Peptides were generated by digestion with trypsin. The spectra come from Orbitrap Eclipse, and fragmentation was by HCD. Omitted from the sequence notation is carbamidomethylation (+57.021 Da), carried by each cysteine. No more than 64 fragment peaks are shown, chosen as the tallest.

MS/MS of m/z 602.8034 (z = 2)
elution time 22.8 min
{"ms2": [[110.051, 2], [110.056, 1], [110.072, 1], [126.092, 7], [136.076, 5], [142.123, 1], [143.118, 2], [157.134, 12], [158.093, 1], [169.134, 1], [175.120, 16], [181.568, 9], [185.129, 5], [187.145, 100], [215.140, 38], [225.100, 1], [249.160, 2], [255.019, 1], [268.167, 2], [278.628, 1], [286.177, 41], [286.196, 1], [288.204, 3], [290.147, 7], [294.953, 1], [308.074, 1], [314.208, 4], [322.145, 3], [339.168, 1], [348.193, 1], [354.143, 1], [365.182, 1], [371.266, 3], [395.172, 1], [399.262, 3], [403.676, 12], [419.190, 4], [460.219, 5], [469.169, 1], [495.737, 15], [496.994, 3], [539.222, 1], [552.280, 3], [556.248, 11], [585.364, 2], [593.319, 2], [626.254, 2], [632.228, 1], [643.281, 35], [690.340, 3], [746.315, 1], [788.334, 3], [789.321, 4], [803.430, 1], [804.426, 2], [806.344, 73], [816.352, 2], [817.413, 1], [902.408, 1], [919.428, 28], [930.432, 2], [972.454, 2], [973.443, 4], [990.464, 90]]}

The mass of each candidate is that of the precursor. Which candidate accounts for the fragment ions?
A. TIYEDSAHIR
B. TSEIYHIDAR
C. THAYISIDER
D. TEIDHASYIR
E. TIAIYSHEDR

E, which is TIAIYSHEDR. Compare the matched b and y ions: 6 for A, 2 for B, 3 for C, 3 for D and 16 for E.

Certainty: secure
Fragment ions:
mz,ion
175.120,y1 +R
290.147,y2 +D
419.190,y3 +E
556.248,y4 +H
643.281,y5 +S
322.145,y5 2+
806.344,y6 +Y
403.676,y6 2+
919.428,y7 +I
460.219,y7 2+
990.464,y8 +A
495.737,y8 2+
552.280,y9 2+ +I
215.140,b2 +TI
286.177,b3 +A
399.262,b4 +I
158.093,y1-NH3
539.222,y4-NH3
626.254,y5-NH3
788.334,y6-H2O
789.321,y6-NH3
902.408,y7-NH3
972.454,y8-H2O
973.443,y8-NH3
268.167,b3-H2O
187.145,a2
371.266,a4
157.134,IA-CO internal
185.129,IA internal
225.100,SH internal
348.193,AIY internal
354.143,SHE internal
469.169,SHED internal
110.072,immonium H
136.076,immonium Y